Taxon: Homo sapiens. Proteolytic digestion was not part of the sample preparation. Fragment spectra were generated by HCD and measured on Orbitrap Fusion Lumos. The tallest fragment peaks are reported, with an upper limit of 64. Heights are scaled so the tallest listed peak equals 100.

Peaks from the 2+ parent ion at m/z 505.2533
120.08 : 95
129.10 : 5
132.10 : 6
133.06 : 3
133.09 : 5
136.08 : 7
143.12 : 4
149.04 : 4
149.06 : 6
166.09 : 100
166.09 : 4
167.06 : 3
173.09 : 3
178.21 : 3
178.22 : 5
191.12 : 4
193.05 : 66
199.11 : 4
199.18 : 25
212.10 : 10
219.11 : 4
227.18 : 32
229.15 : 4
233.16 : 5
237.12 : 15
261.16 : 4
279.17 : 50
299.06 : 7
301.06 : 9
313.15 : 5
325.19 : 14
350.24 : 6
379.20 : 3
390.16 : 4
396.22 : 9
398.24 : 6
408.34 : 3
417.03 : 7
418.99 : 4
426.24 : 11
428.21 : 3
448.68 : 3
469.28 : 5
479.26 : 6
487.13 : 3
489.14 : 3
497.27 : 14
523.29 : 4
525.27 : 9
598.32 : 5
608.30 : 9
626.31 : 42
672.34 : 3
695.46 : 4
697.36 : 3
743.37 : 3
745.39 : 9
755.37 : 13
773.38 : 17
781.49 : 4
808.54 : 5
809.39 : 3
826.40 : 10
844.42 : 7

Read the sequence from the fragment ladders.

The precursor at m/z 505.2533 with charge 2+ has a neutral mass of 1008.492 Da.

y ions in order from the C-terminus, measured from water plus a proton (19.018):
y1 166.09: +147.07 = F
y2 237.12: +71.03 = A
y? 697.36: +460.24 = residues left unassigned
Spacing between the final y ion and MH+: 312.14 = residues left unassigned

For the b series, read from the N-terminus and start from a proton (1.007):
b2 199.11: +198.10 = tentatively P + T, order unknown
b3 313.15: +114.04 = N
b4 426.24: +113.09 = L/I
b5 497.27: +71.03 = A
b6 626.31: +129.04 = E
b7 773.38: +147.07 = F
b8 844.42: +71.04 = A
How far from the last b ion to MH+ minus water? 147.07 = F

Sequence with mass gaps: {198.10}NLAEFAF. Each L may be isoleucine.

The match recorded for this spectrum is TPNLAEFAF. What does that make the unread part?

Gap 198.10 -> TP (198.100)
Calculated mass 1008.492 Da; observed 1008.492 Da.

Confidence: 0.99
Annotation:
166.09,y1
120.08,Imm-F
626.31,b6
773.38,b7
237.12,y2
325.19,int. PNL
497.27,b5
755.37,b7-18
426.24,b4
212.10,int. PN
826.40,b8-18
396.22,int. PNLA
608.30,b6-18
745.39,a7
525.27,int. PNLAE
844.42,b8
398.24,a4
479.26,b5-18
469.28,a5
598.32,a6
313.15,b3
199.11,b2
219.11,y2-18
672.34,int. PNLAEF
428.21,int. NLAE
697.36,y6